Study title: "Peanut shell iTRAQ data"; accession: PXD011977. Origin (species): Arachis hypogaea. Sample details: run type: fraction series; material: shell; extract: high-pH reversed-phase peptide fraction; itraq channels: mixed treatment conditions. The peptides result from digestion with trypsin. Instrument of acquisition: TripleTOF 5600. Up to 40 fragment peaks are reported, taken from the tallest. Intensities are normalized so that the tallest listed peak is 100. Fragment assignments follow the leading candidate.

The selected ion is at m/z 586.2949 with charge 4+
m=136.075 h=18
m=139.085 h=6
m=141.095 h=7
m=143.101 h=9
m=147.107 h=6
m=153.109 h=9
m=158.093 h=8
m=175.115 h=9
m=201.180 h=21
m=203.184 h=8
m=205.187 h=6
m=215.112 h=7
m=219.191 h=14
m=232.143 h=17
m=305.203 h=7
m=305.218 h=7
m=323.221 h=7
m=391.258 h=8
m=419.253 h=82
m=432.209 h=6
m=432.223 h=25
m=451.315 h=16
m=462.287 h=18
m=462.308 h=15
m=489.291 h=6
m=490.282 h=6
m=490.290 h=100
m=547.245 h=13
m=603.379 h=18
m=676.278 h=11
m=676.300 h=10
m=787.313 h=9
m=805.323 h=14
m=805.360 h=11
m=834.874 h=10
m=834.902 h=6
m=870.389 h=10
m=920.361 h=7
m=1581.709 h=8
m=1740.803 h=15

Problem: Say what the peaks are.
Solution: 232.143 = y2 +GR, 432.223 = y4 +AE, 547.245 = y5 +D, 676.300 = y6 +E, 805.323 = y7 +E, 920.361 = y8 +D, 1581.709 = y12, 834.874 = y13++ +S, 870.389 = y14++ +A, 419.253 = b1 +(+304.21)-N, 490.290 = b2 +A, 603.379 = b3 +L, 158.093 = y1-NH3, 215.112 = y2-NH3, 787.313 = y7-H2O, 391.258 = a1

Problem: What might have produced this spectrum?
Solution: (+304.21)-NALASGGDK(+304.21)DEEDAEGR
Chance of being right: 0.99
Next best: none

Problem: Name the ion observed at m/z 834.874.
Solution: Assignment for m/z 834.874: y13++, i.e. the last 13 residues (SGGDKDEEDAEGR), charge 2+.

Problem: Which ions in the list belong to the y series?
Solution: y2, y4, y5, y6, y7, y8, y12, y13 and y14.

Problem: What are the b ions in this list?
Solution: b1, b2 and b3.